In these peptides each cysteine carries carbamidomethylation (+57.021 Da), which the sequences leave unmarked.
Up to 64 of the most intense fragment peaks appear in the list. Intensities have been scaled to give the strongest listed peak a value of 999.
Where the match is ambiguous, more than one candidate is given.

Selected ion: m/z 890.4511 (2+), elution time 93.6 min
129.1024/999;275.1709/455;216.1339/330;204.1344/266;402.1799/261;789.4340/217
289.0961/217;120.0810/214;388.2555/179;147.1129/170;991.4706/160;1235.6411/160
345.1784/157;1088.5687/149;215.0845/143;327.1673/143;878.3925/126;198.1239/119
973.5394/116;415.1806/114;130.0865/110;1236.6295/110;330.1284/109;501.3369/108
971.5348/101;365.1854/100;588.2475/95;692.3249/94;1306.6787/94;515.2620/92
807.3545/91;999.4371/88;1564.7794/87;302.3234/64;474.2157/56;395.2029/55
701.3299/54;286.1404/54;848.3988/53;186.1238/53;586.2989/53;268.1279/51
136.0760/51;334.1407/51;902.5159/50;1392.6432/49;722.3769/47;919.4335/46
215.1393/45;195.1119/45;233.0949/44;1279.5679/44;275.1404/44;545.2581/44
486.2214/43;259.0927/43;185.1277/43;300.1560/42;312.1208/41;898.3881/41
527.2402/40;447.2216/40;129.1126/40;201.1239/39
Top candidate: SKEEAFDAICQLIAGK
Probability correct: 0.99
Modifications: only the fixed ones
Molecular formula: C77H126N20O26S
Calculated monoisotopic mass: 1778.8873 Da
Intensity explained: 78%
Cleavages seen: 13 of 15
Protein match: Tubulin polymerization-promoting protein family member 3 (Tppp3, Q9CRB6)
Species: Mus musculus
Neutral mass: 1778.888 Da
Residues the ladder does not order: S1-K2, C10-Q11
Ion assignments:
129.1024,y1-H2O
275.1709,y3
216.1339,b2
204.1344,y2
402.1799,internal-ICQ
789.4340,y7
289.0961,internal-CQ
120.0810,immonium F
388.2555,y4
147.1129,y1
991.4706,b9
1235.6411,y11
345.1784,b3
1088.5687,y10
327.1673,b3-H2O
878.3925,b8
198.1239,b2-H2O
973.5394,y9
130.0865,y1-NH3
330.1284,internal-EEA
501.3369,y5
692.3249,b6
1306.6787,y12
515.2620,internal-ICQL
807.3545,b7
1564.7794,y14
474.2157,b4
186.1238,y2-H2O
334.1407,internal-AFD
902.5159,y8
1392.6432,b12
1279.5679,b11
545.2581,b5
259.0927,internal-EE
185.1277,internal-AI
300.1560,internal-DAI
312.1208,internal-EEA-H2O
527.2402,b5-H2O
447.2216,internal-FDAI

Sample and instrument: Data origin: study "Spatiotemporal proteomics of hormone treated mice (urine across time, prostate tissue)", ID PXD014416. Material from Mus musculus was analysed. The sample: material: prostate; treatment: untreated; time: 8 weeks. The protein sample was treated with trypsin for digestion. Instrument and fragmentation method: Q Exactive, HCD.